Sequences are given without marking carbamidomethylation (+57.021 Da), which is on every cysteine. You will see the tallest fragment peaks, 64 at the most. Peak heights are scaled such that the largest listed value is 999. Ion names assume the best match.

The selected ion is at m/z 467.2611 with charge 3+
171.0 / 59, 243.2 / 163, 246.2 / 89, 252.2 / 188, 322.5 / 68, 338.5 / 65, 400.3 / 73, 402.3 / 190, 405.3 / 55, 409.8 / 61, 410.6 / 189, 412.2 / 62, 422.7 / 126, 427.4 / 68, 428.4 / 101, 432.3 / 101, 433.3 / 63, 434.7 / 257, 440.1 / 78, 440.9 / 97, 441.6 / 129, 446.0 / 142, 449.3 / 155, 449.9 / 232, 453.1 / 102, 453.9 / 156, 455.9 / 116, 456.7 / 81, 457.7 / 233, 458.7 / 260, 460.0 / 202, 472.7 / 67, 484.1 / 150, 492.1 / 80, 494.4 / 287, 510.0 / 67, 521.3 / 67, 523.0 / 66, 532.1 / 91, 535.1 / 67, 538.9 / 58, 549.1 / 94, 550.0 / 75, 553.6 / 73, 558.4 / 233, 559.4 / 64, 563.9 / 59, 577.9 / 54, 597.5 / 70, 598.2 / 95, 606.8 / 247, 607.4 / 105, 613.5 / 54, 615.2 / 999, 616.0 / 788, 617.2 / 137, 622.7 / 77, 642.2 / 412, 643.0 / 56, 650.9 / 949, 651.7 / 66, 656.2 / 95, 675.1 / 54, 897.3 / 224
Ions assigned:
246.2,y2 +AR
252.2,y4^2 +EK
338.5,y6^2 +GD
402.3,y7^2 +K
458.7,y8^2 +I
494.4,y9^2 +A
558.4,y10^2 +Q
615.2,y11^2 +N
650.9,y12^2 +A
171.0,b2 +VA
484.1,b5 +NQA
597.5,b6 +I
897.3,b9 +KGD
449.3,b9^2
577.9,b11^2 +EK
613.5,b12^2 +A
Top candidate: VANQAIKGDEKAR
Probability correct: 99%
Modified residues: none; Molecular formula: C58H102N20O20; Theoretical neutral mass: 1398.7579 Da; Source protein: Putative hemolysin (C8U37_10187, A0A2T5IR00); Location: 42-54; Protein's organism: Trichococcus patagoniensis; Measured neutral mass: 1398.761 Da

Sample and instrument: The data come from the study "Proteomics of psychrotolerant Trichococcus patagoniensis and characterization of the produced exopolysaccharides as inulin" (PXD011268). Organism of origin: Trichococcus patagoniensis. Sample conditions: strain: DSM 18806T; material: cells; treatment: growth at 30 °C; extract: French press lysate, in-gel tryptic digest; fraction: gel slice b. Protease for the digest: trypsin. Recorded with CID fragmentation (instrument: LTQ Orbitrap). Fragments were measured at unit resolution, so match them within 0.5 m/z.